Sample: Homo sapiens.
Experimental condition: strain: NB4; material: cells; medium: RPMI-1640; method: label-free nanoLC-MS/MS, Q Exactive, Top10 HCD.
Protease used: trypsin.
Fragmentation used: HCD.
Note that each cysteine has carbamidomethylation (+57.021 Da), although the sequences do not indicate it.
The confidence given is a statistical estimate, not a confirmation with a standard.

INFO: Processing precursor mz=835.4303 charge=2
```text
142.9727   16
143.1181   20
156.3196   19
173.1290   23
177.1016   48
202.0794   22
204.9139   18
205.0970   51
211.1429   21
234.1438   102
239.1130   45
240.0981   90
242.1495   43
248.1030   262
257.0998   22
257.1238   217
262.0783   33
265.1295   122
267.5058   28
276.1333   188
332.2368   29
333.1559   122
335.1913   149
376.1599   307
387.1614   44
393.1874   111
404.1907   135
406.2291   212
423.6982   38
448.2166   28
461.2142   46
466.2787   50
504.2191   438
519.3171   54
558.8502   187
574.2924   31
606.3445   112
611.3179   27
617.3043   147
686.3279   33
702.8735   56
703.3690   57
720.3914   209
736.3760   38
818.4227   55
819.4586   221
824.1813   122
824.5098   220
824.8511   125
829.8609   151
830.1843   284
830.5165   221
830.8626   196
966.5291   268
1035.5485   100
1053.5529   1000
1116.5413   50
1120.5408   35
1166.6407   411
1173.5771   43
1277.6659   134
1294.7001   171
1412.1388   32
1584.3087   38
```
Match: [Carbamyl]-GFQQISFVNSIATSK
Certainty: high, 99%
Mods: carbamylation on the N-terminus | Share of listed intensity explained: 64% | Source protein: DNA topoisomerase 2-alpha (TOP2A, P11388) | Position in protein: 307-321 | Neutral mass: 1668.846 Da | Order taken from the database: G1-F2, S14-K15
Interpreted peaks:
234.1438 y(2)
335.1913 y(3)
406.2291 y(4)
519.3171 y(5)
606.3445 y(6)
720.3914 y(7)
819.4586 y(8)
966.5291 y(9)
1053.5529 y(10)
1166.6407 y(11)
1294.7001 y(12)
248.1030 b(2)
376.1599 b(3)
504.2191 b(4)
617.3043 b(5)
703.3690 y(7)-NH3
1035.5485 y(10)-H2O
1277.6659 y(12)-NH3
702.8735 y(13)-H2O 2+
686.3279 b(6)-H2O
242.1495 internal QI
257.1238 internal QQ
276.1333 internal FQ
404.1907 internal FQQ
448.2166 internal SFVN